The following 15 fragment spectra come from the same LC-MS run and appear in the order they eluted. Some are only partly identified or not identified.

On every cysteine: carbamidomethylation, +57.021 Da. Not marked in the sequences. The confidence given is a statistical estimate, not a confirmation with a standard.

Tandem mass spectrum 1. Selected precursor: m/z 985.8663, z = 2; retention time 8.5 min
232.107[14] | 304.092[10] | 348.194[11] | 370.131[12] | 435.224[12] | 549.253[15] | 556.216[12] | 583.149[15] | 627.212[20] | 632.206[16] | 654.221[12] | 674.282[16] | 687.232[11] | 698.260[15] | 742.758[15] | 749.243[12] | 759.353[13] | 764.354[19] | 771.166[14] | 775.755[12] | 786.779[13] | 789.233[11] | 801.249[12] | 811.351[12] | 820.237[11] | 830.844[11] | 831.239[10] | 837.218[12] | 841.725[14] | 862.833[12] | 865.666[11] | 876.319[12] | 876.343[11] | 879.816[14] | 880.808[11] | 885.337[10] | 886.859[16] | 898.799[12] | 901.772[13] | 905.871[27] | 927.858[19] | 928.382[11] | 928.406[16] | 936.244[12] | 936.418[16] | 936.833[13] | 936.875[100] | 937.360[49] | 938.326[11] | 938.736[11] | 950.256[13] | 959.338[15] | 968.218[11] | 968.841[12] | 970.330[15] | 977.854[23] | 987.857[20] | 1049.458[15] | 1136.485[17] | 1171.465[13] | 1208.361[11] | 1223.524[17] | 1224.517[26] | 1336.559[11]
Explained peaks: precursor-H3PO4^2 (936.875); y7 (764.354); y12 (1136.485); y13 (1223.524); y11 (1049.458); y5 (549.253); y4 (435.224); b11-H3PO4 (938.326); y3 (348.194); y14-H2O (1336.559)
First choice: M[Oxidation]SGGS[Phospho]TMSSGGGNTNNSNSK, probability 30% or M[Oxidation]S[Phospho]GGSTMSSGGGNTNNSNSK, probability 25% or MS[Phospho]GGSTM[Oxidation]SSGGGNTNNSNSK, probability 20% or M[Oxidation]SGGST[Phospho]MSSGGGNTNNSNSK, probability 10%

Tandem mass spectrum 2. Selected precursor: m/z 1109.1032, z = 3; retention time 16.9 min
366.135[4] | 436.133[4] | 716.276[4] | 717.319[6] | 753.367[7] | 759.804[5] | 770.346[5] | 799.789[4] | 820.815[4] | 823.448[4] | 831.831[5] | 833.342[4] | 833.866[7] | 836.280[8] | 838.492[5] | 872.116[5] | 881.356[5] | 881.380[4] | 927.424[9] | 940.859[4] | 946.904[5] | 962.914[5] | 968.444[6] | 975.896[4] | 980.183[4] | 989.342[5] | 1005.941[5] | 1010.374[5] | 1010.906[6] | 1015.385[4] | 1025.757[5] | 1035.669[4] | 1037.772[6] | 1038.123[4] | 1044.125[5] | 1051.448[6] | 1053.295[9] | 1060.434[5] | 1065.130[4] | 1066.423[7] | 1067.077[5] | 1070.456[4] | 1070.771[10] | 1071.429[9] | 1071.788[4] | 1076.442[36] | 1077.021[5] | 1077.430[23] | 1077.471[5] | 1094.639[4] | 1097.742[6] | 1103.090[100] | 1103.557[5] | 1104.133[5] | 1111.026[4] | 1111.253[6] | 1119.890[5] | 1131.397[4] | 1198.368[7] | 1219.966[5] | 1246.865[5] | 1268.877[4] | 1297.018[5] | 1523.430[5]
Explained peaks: precursor-H2O^3 (1103.090); precursor-H3PO4^3 (1076.442); y9 (927.424); y7 (753.367); b16^2 (881.356); b13^2 (759.804)
First choice: ERS[Phospho]PEGPREEEAAGGEEES[Phospho]PDSSPHGEASR, probability 50% or ERS[Phospho]PEGPREEEAAGGEEESPDSS[Phospho]PHGEASR, probability 10%

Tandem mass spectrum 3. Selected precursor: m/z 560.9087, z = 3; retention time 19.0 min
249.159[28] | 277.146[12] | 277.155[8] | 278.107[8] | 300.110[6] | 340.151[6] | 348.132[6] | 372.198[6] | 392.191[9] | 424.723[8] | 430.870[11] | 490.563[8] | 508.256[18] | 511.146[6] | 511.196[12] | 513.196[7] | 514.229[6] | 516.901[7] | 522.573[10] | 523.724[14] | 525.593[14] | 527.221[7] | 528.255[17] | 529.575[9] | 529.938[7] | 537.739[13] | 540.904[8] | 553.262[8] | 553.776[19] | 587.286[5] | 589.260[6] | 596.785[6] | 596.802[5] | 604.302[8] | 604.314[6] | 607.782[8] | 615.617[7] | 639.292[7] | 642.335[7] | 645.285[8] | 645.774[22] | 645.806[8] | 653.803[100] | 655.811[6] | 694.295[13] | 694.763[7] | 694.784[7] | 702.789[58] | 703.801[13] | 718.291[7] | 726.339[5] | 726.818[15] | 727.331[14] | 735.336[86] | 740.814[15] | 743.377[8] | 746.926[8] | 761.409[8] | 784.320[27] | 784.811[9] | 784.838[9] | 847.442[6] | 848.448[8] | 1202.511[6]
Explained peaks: y11-H3PO4^2 (653.803); y12-H3PO4^2 (735.336); y11^2 (702.789); a2 (249.159); y12^2 (784.320); y10^2 (645.774); precursor-H3PO4^3 (528.255); y8^2 (537.739); b2 (277.155); y9-H3PO4^2 (553.262); b6-H2O (718.291); y7-H3PO4 (847.442); y5-H3PO4 (604.314); y10-H3PO4^2 (596.785); b5-H2O (589.260)
First choice: LYNSEESRPYT[Phospho]NK, probability 70% or LYNSEES[Phospho]RPYTNK, probability 30%

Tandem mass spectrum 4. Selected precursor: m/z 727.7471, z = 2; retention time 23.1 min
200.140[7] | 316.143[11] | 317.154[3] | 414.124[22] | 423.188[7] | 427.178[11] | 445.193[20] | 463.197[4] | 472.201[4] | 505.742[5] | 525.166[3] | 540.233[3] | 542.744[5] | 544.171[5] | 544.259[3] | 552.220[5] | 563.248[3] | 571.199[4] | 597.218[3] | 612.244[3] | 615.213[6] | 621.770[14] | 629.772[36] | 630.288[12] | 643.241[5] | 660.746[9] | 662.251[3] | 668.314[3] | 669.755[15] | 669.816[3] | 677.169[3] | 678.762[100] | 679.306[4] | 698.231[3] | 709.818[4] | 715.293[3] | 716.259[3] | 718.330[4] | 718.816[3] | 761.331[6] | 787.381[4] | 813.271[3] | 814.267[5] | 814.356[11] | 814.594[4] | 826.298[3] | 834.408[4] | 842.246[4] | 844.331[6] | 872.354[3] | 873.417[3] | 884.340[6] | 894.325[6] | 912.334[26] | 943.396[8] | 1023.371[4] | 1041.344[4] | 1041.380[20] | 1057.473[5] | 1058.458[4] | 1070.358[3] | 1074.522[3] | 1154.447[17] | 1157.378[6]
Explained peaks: precursor-H3PO4^2 (678.762); b8 (912.334); y3 (414.124); b9 (1041.380); y4-H3PO4 (445.193); b10 (1154.447); b8-H3PO4 (814.356); b9-H3PO4 (943.396); b2 (200.140); b8-H2O (894.325); a8 (884.340); y10-H3PO4 (1157.378); y11-H3PO4^2 (643.241); b9-H2O (1023.371); b9-H3PO4^2 (472.201); b7-H3PO4 (715.293); b11-H3PO4^2 (612.244); y9-H3PO4 (1070.358); b6 (698.231); y4-H2O (525.166); y7-H3PO4 (826.298); b7 (813.271); y5-H3PO4 (544.259)
First choice: AKSEDS[Phospho]DVELS[Phospho]D, probability 65% or AKS[Phospho]EDSDVELS[Phospho]D, probability 35%

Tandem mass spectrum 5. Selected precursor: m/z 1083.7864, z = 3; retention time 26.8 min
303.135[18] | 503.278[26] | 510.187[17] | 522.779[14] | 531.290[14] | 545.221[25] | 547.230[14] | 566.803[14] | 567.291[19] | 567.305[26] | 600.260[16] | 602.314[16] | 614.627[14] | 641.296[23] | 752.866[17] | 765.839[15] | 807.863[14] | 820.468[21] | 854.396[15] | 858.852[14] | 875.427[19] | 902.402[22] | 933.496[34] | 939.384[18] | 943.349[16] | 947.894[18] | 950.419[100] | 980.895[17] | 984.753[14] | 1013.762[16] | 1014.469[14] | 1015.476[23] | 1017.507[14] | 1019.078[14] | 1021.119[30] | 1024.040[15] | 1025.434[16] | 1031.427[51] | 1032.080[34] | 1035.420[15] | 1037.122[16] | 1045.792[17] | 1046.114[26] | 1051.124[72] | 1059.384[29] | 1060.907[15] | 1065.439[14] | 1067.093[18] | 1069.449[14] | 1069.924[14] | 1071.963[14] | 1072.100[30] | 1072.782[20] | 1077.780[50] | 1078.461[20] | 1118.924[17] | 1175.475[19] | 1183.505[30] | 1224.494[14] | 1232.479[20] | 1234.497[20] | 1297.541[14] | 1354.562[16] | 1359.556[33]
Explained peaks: precursor-H3PO4^3 (1051.124); precursor-H2O^3 (1077.780); y9 (933.496); b14-NH3 (1359.556); y23-H3PO4^2 (1183.505); y5 (503.278); b7 (545.221); b8-NH3 (641.296); y23^2 (1232.479); b4 (303.135); y15^2 (752.866); y19^2 (980.895); y12^2 (602.314); y20^2 (1060.907); y10-NH3^2 (522.779); y11^2 (566.803); y21-H3PO4^2 (1069.449); b11 (1014.469); y10^2 (531.290)
First choice: GTGSGGQLQDLDCSS[Phospho]SDDEGAAQNSTKPSATK, probability 25% or GTGSGGQLQDLDCSSS[Phospho]DDEGAAQNSTKPSATK, probability 25% or GTGSGGQLQDLDCS[Phospho]SSDDEGAAQNSTKPSATK, probability 25% or GTGSGGQLQDLDCSSSDDEGAAQNS[Phospho]TKPSATK, probability 10%

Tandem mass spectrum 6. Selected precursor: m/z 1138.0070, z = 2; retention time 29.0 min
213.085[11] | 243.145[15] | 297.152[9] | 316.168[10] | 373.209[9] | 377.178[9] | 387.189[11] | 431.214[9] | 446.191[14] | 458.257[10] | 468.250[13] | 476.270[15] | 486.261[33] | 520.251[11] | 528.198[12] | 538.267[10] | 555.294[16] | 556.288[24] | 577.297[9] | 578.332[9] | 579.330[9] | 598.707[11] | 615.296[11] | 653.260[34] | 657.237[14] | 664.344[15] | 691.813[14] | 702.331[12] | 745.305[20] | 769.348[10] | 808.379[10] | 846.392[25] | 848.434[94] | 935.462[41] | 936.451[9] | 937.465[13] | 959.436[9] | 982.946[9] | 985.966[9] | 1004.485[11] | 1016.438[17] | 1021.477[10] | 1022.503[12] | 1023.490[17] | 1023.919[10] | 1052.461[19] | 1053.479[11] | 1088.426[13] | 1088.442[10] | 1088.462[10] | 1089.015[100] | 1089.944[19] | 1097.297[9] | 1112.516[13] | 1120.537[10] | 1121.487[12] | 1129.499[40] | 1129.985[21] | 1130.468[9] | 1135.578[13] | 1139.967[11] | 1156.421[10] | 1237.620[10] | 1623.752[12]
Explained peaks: precursor-H3PO4^2 (1089.015); y8 (848.434); y9 (935.462); precursor-NH3^2 (1129.499); b6 (653.260); b5 (486.261); y16-H3PO4^2 (846.392); y18^2 (1016.438); b6-H3PO4 (555.294); y6 (664.344); internal NK (243.145); y4 (476.270); b5-H2O (468.250); y11 (1135.578); y10 (1022.503); internal PSSTLE (615.296); y10-H2O (1004.485); y4-H2O (458.257); internal ETIS (431.214); y17^2 (959.436)
First choice: TAANKS[Phospho]PCETISSPSSTLESK, probability 98%

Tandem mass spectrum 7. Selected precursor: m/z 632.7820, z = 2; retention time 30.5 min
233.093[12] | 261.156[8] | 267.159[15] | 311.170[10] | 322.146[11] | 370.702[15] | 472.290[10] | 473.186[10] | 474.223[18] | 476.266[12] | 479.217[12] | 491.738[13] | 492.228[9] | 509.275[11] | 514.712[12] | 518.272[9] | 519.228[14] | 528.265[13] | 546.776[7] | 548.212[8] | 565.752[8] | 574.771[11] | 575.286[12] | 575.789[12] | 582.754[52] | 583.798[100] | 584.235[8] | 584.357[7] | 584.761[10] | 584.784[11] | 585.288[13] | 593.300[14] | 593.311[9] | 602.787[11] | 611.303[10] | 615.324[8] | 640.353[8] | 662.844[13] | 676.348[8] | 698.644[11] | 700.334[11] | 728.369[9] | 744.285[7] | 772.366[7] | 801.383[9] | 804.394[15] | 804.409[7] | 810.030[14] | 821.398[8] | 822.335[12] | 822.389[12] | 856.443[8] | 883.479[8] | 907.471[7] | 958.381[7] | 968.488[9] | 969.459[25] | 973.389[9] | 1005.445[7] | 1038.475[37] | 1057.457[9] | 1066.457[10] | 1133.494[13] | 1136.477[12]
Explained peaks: precursor-H3PO4^2 (583.798); y9-H3PO4 (1038.475); y8 (969.459); y7-H2O (804.394); y4 (476.266); y7 (822.389); y9 (1136.477); b7-H3PO4 (804.409)
First choice: KS[Phospho]FSQMISEK, probability 65% or KSFS[Phospho]QMISEK, probability 30%

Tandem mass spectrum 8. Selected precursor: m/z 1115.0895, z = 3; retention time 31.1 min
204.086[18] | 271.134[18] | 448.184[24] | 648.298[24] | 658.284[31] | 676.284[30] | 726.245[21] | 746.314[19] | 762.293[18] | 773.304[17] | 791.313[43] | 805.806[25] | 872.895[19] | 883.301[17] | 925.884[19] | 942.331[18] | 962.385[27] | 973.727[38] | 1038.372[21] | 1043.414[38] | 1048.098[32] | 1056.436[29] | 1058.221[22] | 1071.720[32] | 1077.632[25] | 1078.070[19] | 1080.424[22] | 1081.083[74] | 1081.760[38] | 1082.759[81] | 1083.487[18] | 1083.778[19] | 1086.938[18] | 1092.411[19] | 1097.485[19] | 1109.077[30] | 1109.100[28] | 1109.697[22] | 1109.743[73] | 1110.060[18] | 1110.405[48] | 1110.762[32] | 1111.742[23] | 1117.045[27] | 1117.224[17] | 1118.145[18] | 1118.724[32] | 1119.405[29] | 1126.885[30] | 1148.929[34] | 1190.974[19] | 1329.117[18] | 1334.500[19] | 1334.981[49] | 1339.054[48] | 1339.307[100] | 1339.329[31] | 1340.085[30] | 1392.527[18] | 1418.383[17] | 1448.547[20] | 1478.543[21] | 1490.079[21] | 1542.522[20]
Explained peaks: b8 (791.313); b7-H2O (658.284); b7 (676.284); precursor-H2O^3 (1109.100); a7 (648.298); b5 (448.184); y26-H2O^2 (1490.079); y25^2 (1448.547); y23^2 (1334.500); b8-H2O (773.304)
First choice: GGTMTDLDEQEDESMETTGKDEDENS[Phospho]TGNK, probability 40% or GGTMTDLDEQEDESMETTGKDEDENST[Phospho]GNK, probability 15%

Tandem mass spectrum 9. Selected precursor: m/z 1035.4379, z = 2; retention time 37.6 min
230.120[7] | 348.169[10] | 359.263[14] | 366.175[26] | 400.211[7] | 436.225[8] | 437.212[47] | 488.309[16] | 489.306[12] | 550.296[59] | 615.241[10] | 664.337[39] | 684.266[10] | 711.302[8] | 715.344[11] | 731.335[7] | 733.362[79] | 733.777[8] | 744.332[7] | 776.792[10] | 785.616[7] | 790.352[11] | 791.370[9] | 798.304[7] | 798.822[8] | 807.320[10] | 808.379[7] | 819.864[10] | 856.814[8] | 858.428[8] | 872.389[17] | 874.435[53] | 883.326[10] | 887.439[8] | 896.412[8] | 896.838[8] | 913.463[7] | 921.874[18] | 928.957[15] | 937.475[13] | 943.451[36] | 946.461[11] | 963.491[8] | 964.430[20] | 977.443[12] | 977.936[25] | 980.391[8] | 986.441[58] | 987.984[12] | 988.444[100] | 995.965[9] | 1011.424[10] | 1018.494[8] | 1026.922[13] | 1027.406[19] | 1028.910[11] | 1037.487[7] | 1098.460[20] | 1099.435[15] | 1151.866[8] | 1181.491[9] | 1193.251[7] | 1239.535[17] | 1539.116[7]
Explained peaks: b7-H3PO4 (733.362); b5 (550.296); precursor-H3PO4^2 (986.441); y7 (874.435); b4 (437.212); b6 (664.337); y8-H3PO4 (943.451); b3 (366.175); b10-H3PO4 (1098.460); y15-H3PO4^2 (872.389); y10 (1239.535); y4 (488.309); y3 (359.263); precursor-NH3^2 (1026.922); b3-H2O (348.169); b14-H3PO4^2 (807.320); b9-H2O (1011.424); internal PCEEV (615.241); b15-H2O^2 (896.838); internal HALN (436.225)
First choice: LDHALNS[Phospho]PTS[Phospho]PCEEVIK, probability 95%

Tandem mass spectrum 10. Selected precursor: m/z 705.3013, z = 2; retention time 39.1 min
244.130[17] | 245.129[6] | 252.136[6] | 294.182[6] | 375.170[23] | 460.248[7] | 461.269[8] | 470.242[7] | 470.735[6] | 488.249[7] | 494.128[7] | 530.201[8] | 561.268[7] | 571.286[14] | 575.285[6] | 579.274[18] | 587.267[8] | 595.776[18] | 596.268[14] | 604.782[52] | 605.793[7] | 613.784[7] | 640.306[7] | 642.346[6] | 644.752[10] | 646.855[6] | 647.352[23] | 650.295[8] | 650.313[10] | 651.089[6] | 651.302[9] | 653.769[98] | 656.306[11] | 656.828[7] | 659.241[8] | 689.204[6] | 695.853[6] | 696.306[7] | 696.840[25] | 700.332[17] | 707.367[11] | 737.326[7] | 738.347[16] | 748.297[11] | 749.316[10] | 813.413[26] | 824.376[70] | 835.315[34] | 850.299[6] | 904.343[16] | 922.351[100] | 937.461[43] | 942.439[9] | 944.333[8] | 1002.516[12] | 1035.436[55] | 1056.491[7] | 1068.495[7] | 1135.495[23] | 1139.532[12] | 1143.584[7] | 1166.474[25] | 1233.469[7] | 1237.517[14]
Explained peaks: y8 (922.351); y8-H3PO4 (824.376); y9 (1035.436); y9-H3PO4 (937.461); y7 (835.315); y10 (1166.474); b4 (375.170); y5-H3PO4 (579.274); b3 (244.130); y8-H2O (904.343); y11 (1237.517); y11-H3PO4 (1139.532); precursor-H3PO4^2 (656.306); y6 (748.297); y6-H3PO4 (650.313); y5-H2O (659.241); y4-H2O (530.201); b5 (488.249); b5-H2O (470.242); precursor-H2O^2 (696.306); y10-H3PO4 (1068.495); y12-H3PO4^2 (605.793); internal ML (245.129); b6 (575.285)
First choice: TAAMLSSAESFS[Phospho]K, probability 60% or TAAMLSSAES[Phospho]FSK, probability 35%

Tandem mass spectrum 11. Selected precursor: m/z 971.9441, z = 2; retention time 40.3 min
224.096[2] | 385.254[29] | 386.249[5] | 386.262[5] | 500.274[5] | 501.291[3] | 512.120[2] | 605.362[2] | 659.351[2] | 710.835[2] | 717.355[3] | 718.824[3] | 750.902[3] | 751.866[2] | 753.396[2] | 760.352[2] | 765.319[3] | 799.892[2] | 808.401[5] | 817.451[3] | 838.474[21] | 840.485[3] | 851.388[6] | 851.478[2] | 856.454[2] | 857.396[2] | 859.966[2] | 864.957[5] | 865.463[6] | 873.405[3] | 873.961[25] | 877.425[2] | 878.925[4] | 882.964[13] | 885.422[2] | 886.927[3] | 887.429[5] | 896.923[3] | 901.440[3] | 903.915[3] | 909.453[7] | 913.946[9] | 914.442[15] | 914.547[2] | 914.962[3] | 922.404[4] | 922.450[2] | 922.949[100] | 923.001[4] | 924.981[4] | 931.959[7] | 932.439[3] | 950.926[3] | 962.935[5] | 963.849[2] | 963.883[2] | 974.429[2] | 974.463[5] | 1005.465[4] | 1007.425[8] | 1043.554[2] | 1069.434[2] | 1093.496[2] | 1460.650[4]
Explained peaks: precursor-H3PO4^2 (922.949); y3 (385.254); y7 (838.474); b9-H3PO4 (1007.425); b7 (851.388); y4 (500.274); y14-H3PO4^2 (808.401); precursor-H2O^2 (962.935); y8 (1005.465); b13-H3PO4 (1460.650); y12^2 (717.355); b7-H3PO4 (753.396); y14^2 (857.396); y13-H3PO4^2 (751.866)
First choice: TQLS[Phospho]QGRSS[Phospho]PQLDPLR, probability 90%

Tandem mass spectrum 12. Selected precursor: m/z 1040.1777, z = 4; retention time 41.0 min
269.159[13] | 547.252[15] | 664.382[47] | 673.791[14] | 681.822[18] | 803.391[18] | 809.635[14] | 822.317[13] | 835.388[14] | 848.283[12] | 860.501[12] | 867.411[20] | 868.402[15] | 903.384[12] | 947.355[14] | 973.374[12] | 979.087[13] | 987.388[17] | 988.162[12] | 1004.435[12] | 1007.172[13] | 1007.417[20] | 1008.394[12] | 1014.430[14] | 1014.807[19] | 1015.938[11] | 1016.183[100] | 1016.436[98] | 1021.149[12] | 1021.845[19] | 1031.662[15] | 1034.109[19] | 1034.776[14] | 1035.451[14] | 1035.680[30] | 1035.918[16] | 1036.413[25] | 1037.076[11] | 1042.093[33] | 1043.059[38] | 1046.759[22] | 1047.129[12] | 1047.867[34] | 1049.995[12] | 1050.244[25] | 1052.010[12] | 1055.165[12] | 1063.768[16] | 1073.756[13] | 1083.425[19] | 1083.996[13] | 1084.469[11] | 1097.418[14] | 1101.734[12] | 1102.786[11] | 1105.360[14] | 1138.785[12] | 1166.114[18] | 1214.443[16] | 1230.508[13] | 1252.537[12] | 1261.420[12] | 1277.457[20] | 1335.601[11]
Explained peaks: b6 (664.382); precursor-H2O^4 (1035.680); y22^2 (1277.457); b15^2 (867.411); y18^2 (1083.425); b12^2 (681.822); precursor-NH3^4 (1035.918); y2 (269.159); b8 (860.501)
First choice: LKDLGHPVEEEDELESGDQEDEDDES[Phospho]EDPGKDLDHI, probability 40% or LKDLGHPVEEEDELES[Phospho]GDQEDEDDESEDPGKDLDHI, probability 15%

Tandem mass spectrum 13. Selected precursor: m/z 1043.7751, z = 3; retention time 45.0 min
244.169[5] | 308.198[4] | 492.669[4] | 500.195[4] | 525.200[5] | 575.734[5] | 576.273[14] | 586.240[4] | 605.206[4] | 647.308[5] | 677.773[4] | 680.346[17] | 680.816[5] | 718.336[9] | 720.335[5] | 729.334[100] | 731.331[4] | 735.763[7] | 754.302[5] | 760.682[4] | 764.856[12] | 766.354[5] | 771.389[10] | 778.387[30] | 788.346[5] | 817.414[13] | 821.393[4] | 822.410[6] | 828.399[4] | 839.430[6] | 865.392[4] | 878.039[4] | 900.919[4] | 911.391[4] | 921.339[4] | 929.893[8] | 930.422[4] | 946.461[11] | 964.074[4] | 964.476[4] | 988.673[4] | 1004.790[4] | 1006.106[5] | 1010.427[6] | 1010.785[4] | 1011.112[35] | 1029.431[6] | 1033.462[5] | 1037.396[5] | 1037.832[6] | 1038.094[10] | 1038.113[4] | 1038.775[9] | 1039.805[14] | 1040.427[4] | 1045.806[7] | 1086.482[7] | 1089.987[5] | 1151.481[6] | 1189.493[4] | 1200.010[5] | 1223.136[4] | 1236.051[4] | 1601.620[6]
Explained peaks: y13^2 (729.334); precursor-H3PO4^3 (1011.112); y13-H3PO4^2 (680.346); y14^2 (764.856); precursor-NH3^3 (1038.094); y7 (771.389); b14-H2O^2 (735.763); b15 (1601.620); y10^2 (575.734); y12^2 (680.816); y13-H2O^2 (720.335); b8-H3PO4 (754.302); y15^2 (821.393); internal PPL (308.198); b5 (500.195)
First choice: [Gln->pyro-Glu]-QEASTGQS[Phospho]PEDHASLAPPLS[Phospho]PDHSSLEAK, probability 65% or [Gln->pyro-Glu]-QEASTGQSPEDHAS[Phospho]LAPPLS[Phospho]PDHSSLEAK, probability 10%

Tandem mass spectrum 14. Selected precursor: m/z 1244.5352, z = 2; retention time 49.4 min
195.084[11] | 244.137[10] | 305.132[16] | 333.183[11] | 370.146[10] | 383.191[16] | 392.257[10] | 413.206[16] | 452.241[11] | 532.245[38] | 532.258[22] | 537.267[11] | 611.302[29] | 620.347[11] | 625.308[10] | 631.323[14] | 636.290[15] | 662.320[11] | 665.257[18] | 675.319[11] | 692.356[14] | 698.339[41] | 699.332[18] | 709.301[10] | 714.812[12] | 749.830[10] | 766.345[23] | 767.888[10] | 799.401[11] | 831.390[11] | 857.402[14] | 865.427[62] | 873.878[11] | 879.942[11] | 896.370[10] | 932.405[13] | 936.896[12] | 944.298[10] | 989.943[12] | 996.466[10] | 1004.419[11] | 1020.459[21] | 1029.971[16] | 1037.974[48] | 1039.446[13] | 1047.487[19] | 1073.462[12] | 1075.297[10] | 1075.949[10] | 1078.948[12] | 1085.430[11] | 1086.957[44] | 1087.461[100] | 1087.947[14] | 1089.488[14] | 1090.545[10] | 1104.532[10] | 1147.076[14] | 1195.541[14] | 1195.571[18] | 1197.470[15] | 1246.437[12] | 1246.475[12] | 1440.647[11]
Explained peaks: y19^2 isotope (1087.461); y7 (865.427); y19-H3PO4^2 (1037.974); y19^2 (1086.957); b7 (698.339); b6 (611.302); y4 (532.258); b4 (413.206); internal PPTS (383.191); precursor-H3PO4^2 (1195.541); y5 (631.323); y8 (996.466)
First choice: LSDPPTSPSSPS[Phospho]QMMPHVQTHF, probability 40% or LSDPPTSPSS[Phospho]PSQMMPHVQTHF, probability 30% or LSDPPTSPS[Phospho]SPSQMMPHVQTHF, probability 15%

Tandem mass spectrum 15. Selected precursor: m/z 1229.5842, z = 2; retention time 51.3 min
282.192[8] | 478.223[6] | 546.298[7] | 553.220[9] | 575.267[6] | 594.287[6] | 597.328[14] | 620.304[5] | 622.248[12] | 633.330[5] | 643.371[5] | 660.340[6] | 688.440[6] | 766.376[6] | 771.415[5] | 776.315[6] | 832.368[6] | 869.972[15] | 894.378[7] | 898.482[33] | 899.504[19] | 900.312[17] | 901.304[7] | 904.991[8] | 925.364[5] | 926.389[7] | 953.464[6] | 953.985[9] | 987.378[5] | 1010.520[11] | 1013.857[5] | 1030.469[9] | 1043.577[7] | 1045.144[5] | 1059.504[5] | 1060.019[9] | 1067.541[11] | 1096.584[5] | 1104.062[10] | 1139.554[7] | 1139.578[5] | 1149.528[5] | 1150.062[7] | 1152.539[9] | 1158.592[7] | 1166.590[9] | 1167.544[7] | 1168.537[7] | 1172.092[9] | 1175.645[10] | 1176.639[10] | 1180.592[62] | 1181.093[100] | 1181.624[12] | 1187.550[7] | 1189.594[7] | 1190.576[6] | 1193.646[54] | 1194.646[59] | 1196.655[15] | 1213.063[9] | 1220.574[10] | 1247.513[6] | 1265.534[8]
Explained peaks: precursor-H3PO4^2 isotope (1181.093); precursor-H3PO4^2 (1180.592); y11 isotope (1194.646); y11 (1193.646); y8 (898.482); b9-H2O (900.312); y16^2 (869.972); y11^2 (597.328); b7-H3PO4 (622.248); y19-H3PO4^2 (1010.520); y11-NH3 (1176.639); precursor-H2O^2 (1220.574); y11-H2O (1175.645); y21^2 (1152.539); b6 (553.220); b11-H3PO4 (1030.469); b12 (1265.534); b12-H3PO4 isotope (1168.537); b12-H3PO4 (1167.544); internal PTPLH (546.298); y4 (478.223); b12-H2O (1247.513); y17^2 (953.464); y19^2 (1059.504); y10 (1096.584)
First choice: GPGEPDS[Phospho]PTPLHPPTPPILSTDR, probability 90%

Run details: The specimen is from Homo sapiens. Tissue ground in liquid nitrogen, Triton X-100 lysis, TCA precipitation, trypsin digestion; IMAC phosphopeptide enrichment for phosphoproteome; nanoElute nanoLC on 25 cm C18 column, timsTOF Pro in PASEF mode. Proteins were digested with trypsin.